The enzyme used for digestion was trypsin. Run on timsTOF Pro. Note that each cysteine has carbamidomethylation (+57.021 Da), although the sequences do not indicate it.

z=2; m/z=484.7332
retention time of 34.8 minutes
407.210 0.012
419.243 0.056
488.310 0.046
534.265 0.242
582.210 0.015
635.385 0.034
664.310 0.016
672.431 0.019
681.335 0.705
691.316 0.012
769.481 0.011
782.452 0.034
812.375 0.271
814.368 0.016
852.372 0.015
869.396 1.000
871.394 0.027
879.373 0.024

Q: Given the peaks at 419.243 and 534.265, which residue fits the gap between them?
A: Taking the difference yields 115.022, in agreement with aspartate (D), residue mass 115.027.

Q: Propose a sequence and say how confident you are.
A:
1. VGMFDMLR	0.99

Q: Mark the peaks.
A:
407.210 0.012 [?]
419.243 0.056 [y3]
488.310 0.046 [?]
534.265 0.242 [y4]
582.210 0.015 [?]
635.385 0.034 [?]
664.310 0.016 [y5-17]
672.431 0.019 [?]
681.335 0.705 [y5]
691.316 0.012 [?]
769.481 0.011 [?]
782.452 0.034 [?]
812.375 0.271 [y6]
814.368 0.016 [?]
852.372 0.015 [y7-17]
869.396 1.000 [y7]
871.394 0.027 [?]
879.373 0.024 [?]

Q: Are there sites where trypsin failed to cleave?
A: Count: 0.

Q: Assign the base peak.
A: m/z 869.396 = y7; the last 7 residues (GMFDMLR), charge 1+.